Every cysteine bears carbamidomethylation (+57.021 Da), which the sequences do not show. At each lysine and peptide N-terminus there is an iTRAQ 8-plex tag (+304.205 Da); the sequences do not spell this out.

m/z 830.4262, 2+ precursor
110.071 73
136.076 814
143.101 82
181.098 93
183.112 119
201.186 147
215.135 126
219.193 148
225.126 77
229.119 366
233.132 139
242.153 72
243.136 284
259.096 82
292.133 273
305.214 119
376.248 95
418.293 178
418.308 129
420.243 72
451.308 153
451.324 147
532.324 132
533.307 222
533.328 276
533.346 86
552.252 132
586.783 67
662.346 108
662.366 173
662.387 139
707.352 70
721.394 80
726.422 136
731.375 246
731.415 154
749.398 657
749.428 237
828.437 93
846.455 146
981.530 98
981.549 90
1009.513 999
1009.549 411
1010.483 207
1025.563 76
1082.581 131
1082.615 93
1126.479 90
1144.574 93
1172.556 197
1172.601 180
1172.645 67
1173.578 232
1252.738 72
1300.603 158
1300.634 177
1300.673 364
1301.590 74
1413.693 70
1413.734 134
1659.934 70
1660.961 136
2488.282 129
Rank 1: LDESPYYQLEV (prob. 99%)
Calculated monoisotopic mass: 1658.8346 Da
Matched intensity: 41%
Neutral mass: 1658.838 Da
Order not shown by the fragments: E10-V11
Peaks accounted for: 1009.513 -> b6, 136.076 -> imm(Y), 749.398 -> b4, 229.119 -> y2-H2O, 533.328 -> b2, 731.375 -> b4-H2O, 1172.556 -> b7, 418.293 -> b1, 1300.634 -> b8, 662.366 -> b3, 846.455 -> b5, 1413.734 -> b9, 305.214 -> cleaved tag, 828.437 -> b5-H2O, 1144.574 -> a7

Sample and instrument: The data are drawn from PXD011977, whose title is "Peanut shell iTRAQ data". Sample source (organism): Arachis hypogaea. Sample details: run type: fraction series; material: shell; extract: high-pH reversed-phase peptide fraction; itraq channels: mixed treatment conditions. Proteins were proteolysed with trypsin. Acquired on TripleTOF 5600.